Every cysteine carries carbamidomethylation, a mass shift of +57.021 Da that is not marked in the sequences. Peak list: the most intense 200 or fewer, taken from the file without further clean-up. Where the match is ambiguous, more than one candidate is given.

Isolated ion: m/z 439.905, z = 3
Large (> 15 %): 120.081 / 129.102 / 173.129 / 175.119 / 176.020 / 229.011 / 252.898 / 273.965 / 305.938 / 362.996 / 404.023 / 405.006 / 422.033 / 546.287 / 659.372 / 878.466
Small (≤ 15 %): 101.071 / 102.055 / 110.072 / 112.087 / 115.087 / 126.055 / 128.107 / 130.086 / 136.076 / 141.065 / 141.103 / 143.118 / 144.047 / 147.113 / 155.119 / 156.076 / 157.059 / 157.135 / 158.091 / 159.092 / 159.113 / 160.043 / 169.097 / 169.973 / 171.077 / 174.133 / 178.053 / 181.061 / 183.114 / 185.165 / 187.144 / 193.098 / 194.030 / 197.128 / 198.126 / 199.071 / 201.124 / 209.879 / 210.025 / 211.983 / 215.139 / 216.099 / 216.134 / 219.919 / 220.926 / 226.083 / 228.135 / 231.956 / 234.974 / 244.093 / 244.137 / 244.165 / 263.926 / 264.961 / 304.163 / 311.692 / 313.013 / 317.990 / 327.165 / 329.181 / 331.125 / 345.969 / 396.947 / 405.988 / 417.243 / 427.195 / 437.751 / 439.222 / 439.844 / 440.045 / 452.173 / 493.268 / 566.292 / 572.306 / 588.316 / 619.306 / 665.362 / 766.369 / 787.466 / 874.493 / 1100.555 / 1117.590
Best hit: SLNESKIEIER
Probability correct: 99%
Not ruled out: none close
Mods: none
Share of listed intensity explained: 25%
Cleavages seen: 8 of 10
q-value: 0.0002
Neutral mass: 1316.693 Da
Matched peaks:
ion	m/z
imm. E	102.055
imm. R-NH3	112.087
y1-NH3	158.091
a2	173.129
a2 M+1	174.133
y1	175.119
b2-H2O	183.114
b2	201.124
y2	304.163
internal NES	331.125
y3	417.243
y7^2	437.751
y8-H2O^2	493.268
y4	546.287
b10^2	572.306
y5	659.372
y6	787.466
y7	874.493
y9-NH3	1100.555
y9	1117.590

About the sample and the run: The proteins had been digested by trypsin. Note that the instrument was Orbitrap Fusion. The software merged each recognised isotope cluster into one peak at charge 1.